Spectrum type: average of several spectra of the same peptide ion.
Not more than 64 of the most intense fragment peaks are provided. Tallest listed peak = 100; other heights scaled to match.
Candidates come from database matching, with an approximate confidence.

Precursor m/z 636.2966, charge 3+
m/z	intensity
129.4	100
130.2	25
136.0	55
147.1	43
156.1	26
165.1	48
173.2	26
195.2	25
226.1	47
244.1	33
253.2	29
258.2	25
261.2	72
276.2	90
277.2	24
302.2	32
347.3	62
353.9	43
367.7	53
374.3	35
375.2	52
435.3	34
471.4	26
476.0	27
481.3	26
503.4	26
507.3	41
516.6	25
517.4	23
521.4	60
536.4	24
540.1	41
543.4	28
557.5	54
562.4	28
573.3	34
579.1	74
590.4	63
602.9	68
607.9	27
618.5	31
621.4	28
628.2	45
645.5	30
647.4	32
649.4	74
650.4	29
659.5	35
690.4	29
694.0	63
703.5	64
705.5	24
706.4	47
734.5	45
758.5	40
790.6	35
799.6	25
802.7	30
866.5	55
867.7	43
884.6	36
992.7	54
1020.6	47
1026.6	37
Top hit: ATHETGHFC(cam)YISEINK, high, 99%
Modified residues: carbamidomethylation on C9 | Molecular formula: C83H123N23O27S | Monoisotopic mass: 1905.8679 Da | Intensity explained: 27% | Cleavages seen: 11 of 15 | From protein: Endochitinase B (CHIB, P29023) | Location: 142-157 | Order not shown by the fragments: A1-T2, E4-H7
Peaks accounted for: y1 147.1, y2 261.2, y3 374.3, y4 503.4, y5 590.4, y6 703.5, y7 866.5, y8 1026.6, y13++ 799.6, b2 173.2, b7++ 367.7, b9++ 521.4, b10++ 602.9, b11++ 659.5, Imm-Y 136.0

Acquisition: The sample comes from Zea mays. Fragmented by HCD. Low-resolution MS/MS; allow 0.5 m/z on fragment masses.